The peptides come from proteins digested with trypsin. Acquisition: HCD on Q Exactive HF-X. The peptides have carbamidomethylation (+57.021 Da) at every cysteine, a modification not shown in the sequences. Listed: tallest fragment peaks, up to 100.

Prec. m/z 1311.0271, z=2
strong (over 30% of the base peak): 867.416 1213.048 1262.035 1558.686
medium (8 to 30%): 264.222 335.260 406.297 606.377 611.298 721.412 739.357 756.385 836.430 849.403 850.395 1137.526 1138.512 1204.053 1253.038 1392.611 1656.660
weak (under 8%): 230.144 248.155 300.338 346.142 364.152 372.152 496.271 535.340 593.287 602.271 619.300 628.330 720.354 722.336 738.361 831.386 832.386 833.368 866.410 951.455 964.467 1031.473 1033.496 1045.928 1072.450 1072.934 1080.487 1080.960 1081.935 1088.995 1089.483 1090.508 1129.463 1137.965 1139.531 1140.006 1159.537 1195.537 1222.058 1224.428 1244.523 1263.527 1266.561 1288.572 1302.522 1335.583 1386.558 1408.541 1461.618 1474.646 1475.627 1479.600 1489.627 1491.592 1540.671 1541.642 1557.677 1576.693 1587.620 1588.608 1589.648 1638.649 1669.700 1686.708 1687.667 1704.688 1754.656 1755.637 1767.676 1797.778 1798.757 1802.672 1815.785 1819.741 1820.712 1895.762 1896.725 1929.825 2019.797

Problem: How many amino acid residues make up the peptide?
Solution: Its length is 23 residues.

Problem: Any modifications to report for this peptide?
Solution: Yes; a SILAC label on K4, phosphorylation on S9, phosphorylation on S11 and a SILAC label on K23.

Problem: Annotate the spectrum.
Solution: y2 +LK[+4.0251] (264.222) | y3 +A (335.260) | y4 +A (406.297) | y5 +E (535.340) | y6 +A (606.377) | y8 +DD (836.430) | y9 +D (951.455) | y11 +GE (1137.526) | y12 +E (1266.561) | y20^2+ (1129.463) | b3 +FTD (364.152) | b4 +K[+4.0251] (496.271) | b5 +D (611.298) | b6 +Q (739.357) | b7 +Q (867.416) | b8 +P (964.467) | y13-H3PO4 (1335.583) | y14-H3PO4 (1392.611) | y16-H3PO4 (1656.660) | b3-H2O (346.142) | b5-H2O (593.287) | b6-NH3 (722.336) | b7-H2O (849.403) | b7-NH3 (850.395) | b9-H3PO4 (1033.496) | b10-H3PO4 (1090.508) | b12-H3PO4 (1386.558) | b16-H3PO4 (1802.672) | precursor-H3PO4^2+ (1262.035) | precursor-NH3^2+ (1302.522) | internal DK[+4.0251] (248.155) | internal DQQ (372.152)

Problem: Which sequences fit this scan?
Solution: FTDK[+4.0251]DQQPS[+79.9663]GS[+79.9663]EGEDDDAEAALK[+4.0251]
Reliability: confident, 99%